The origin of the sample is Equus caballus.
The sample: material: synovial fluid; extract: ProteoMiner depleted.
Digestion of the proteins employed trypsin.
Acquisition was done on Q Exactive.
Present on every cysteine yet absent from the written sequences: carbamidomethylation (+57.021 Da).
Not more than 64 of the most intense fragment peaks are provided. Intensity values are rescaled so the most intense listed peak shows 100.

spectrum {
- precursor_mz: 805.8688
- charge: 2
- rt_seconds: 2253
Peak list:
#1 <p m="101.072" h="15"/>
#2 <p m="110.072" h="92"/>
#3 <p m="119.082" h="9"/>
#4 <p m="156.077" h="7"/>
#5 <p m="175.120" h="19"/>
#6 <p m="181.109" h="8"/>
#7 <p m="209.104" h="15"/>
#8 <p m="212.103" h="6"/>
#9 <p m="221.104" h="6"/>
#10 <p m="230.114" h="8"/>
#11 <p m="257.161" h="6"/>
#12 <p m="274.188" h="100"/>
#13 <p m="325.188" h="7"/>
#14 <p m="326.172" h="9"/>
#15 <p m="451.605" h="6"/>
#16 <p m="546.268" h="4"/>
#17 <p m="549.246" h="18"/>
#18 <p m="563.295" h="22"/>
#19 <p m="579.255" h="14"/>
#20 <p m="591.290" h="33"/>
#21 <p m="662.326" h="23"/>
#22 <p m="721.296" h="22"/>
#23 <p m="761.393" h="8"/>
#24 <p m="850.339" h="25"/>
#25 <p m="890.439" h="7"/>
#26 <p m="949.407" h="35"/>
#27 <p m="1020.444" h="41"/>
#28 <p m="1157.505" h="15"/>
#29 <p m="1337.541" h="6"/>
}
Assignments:
- Imm-Q, 101.072
- Imm-H, 110.072
- y1, 175.120
- internal-HA-CO, 181.109
- internal-HA, 209.104
- internal-TQ-H2O, 212.103
- internal-TQ, 230.114
- y2-NH3, 257.161
- y2, 274.188
- b3, 326.172
- y4, 549.246
- a5, 563.295
- y10 2+, 579.255
- b5, 591.290
- b6, 662.326
- y6, 721.296
- b7, 761.393
- y7, 850.339
- b8, 890.439
- y8, 949.407
- y9, 1020.444
- y10, 1157.505
- b12, 1337.541
Interpretation: (pyro)-QLTQHAVEGDCDVR
Estimated probability: 99%
Calculated mass: 1609.7155 Da | Precursor mass error: +4.7 ppm | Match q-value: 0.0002 | From protein: Alpha-2-HS-glycoprotein (AHSG, A0A5F5Q0V8) | Protein positions: 103-116 | Protein's organism: Equus caballus | Order taken from the database: Q1-T3, G9-D10, C11-D12